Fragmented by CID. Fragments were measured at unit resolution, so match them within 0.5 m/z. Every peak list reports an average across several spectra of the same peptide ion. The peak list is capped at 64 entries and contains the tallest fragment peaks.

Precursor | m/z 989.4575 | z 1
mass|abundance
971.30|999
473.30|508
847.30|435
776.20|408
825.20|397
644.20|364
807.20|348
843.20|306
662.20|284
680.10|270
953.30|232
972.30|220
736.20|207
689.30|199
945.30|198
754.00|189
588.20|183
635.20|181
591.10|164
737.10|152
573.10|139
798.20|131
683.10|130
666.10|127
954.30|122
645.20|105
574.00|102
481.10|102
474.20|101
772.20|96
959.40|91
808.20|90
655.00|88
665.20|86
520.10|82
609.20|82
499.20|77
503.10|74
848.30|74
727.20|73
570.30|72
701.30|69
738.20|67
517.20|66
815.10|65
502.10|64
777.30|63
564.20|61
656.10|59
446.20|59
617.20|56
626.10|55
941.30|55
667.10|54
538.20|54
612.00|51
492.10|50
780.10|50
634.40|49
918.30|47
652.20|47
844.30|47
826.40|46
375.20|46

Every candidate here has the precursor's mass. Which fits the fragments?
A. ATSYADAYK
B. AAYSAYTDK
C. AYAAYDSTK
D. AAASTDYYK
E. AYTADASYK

D

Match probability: 99%
Annotation: y3 = 473.30, y3+i = 474.20, y4 = 588.20, b7-H2O = 662.20, b7 = 680.10, y5 = 689.30, y6 = 776.20, y6+i = 777.30, b8-H2O = 825.20, b8 = 843.20, b8+i = 844.30, y7 = 847.30, y7+i = 848.30, prec-H2O = 971.30